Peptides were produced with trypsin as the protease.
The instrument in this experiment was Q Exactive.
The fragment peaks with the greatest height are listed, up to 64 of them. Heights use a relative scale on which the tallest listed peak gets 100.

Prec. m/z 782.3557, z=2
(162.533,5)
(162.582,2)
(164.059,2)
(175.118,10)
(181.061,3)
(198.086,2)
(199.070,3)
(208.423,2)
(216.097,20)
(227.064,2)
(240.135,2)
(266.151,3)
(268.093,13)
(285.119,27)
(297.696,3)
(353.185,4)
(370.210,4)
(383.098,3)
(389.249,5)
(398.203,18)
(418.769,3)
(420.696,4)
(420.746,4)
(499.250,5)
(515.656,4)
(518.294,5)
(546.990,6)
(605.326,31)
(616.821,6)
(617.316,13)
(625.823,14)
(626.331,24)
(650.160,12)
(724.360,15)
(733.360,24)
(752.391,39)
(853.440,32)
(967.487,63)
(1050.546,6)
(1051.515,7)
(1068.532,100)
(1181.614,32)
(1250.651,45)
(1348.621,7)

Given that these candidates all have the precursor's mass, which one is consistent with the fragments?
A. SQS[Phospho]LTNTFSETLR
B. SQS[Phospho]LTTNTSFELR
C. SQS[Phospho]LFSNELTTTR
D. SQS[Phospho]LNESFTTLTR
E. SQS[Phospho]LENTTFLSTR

Answer: A
b and y ions with a match: 12 for A, 8 for B, 6 for C, 7 for D and 6 for E.

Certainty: 0.99
Fragment annotation: 1068.532 is y9+, 967.487 is y8+, 1250.651 is y11-H3PO4+, 752.391 is y6+, 853.440 is y7+, 1181.614 is y10+, 605.326 is y5+, 285.119 is b3-H3PO4+, 733.360 is prec-H3PO4++, 216.097 is b2+, 398.203 is b4-H3PO4+, 625.823 is y11-H3PO4++, 175.118 is y1+, 1348.621 is y11+, 1051.515 is y9-NH3+, 499.250 is b5-H3PO4+, 518.294 is y4+, 389.249 is y3+, 199.070 is b2-NH3+, 383.098 is b3+, 198.086 is b2-H2O+